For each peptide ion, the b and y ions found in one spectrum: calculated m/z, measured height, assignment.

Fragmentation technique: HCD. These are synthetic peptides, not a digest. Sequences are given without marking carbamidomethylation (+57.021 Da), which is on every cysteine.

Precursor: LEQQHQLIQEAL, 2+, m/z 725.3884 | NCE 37
132.102 : 34.01 y1
203.139 : 26.00 y2
243.134 : 17.00 b2
371.193 : 13.00 b3
382.688 : 15.00 b6^2
439.230 : 17.00 b7^2
495.772 : 7.00 b8^2
499.251 : 8.00 b4
636.310 : 29.00 b5
764.369 : 89.99 b6
877.453 : 100.00 b7
990.537 : 43.99 b8
1118.595 : 11.00 b9

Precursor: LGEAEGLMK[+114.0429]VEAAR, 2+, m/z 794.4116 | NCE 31
171.113 : 18.01 b2
175.119 : 13.00 y1
246.156 : 14.00 y2
300.155 : 26.00 b3
317.193 : 18.01 y3
371.193 : 18.99 b4
446.236 : 29.00 y4
459.745 : 6.00 y7^2
500.235 : 8.00 b5
516.287 : 3.00 y8^2
522.263 : 5.00 b9^2
544.798 : 4.00 y9^2
545.304 : 34.01 y5
557.257 : 6.00 b6
609.319 : 6.00 y10^2
644.838 : 14.00 y11^2
670.341 : 6.00 b7
709.359 : 5.00 y12^2
737.870 : 17.00 y13^2
787.442 : 40.99 y6
801.381 : 3.00 b8
918.483 : 77.98 y7
1031.567 : 21.00 y8
1043.519 : 5.00 b9
1088.588 : 100.00 y9
1142.587 : 4.00 b10
1217.631 : 39.99 y10
1288.668 : 16.00 y11
1417.710 : 3.00 y12

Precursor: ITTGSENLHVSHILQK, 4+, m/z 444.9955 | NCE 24
147.113 : 3.00 y1
215.139 : 21.00 b2
251.173 : 1.00 y4^2
275.171 : 3.00 y2
388.255 : 5.00 y3
412.753 : 3.00 y7^2
468.925 : 6.00 y12^3
481.283 : 9.00 y8^2
487.932 : 13.00 y13^3
501.340 : 3.00 y4
521.614 : 40.99 y14^3
537.825 : 3.00 y9^2
544.290 : 3.00 b15^3
555.297 : 8.00 y15^3
594.846 : 9.00 y10^2
638.398 : 2.00 y5
659.367 : 14.00 y11^2
702.883 : 37.01 y12^2
725.430 : 8.00 y6
731.394 : 100.00 y13^2
781.918 : 10.00 y14^2
824.499 : 4.00 y7
961.558 : 3.00 y8

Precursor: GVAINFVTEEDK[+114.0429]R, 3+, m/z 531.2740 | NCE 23
157.097 : 18.99 b2
175.119 : 4.00 y1
228.134 : 12.00 b3
417.257 : 4.00 y2
495.746 : 3.00 y7^2
532.284 : 4.00 y3
569.280 : 8.00 y8^2
602.330 : 4.00 b6
626.302 : 29.00 y9^2
661.326 : 10.00 y4
682.844 : 22.00 y10^2
709.352 : 5.00 b12^2
718.362 : 100.00 y11^2
790.369 : 7.00 y5
891.417 : 30.00 y6
990.485 : 11.00 y7
1137.553 : 4.00 y8

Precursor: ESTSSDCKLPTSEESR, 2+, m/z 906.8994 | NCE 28
175.119 : 2.00 y1
262.151 : 12.00 y2
391.194 : 2.00 y3
603.793 : 10.00 y10^2
607.221 : 3.00 b6
704.822 : 5.00 y12^2
708.316 : 2.00 y6
748.338 : 10.00 y13^2
767.251 : 1.00 b7
798.862 : 11.00 y14^2
805.369 : 100.00 y7
842.378 : 8.00 y15^2
895.346 : 8.00 b8
918.453 : 29.00 y8
1008.430 : 37.01 b9
1046.548 : 8.00 y9
1206.578 : 15.00 y10
1321.605 : 6.00 y11
1408.637 : 3.00 y12

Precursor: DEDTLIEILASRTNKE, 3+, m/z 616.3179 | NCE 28
148.060 : 2.00 y1
245.077 : 64.99 b2
276.155 : 4.00 y2
360.104 : 21.00 b3
367.693 : 1.00 y6^2
390.198 : 2.00 y3
403.212 : 6.00 y7^2
459.754 : 8.00 y8^2
461.151 : 21.00 b4
491.246 : 2.00 y4
516.296 : 12.00 y9^2
574.235 : 7.00 b5
580.817 : 39.99 y10^2
637.359 : 79.98 y11^2
647.347 : 3.00 y5
687.320 : 2.00 b6
693.901 : 40.99 y12^2
734.379 : 8.00 y6
744.425 : 36.01 y13^2
801.938 : 100.00 y14^2
805.416 : 15.00 y7
816.362 : 1.00 b7
866.460 : 2.00 y15^2
918.500 : 12.00 y8
1031.584 : 6.00 y9
1160.627 : 7.00 y10
1273.711 : 2.00 y11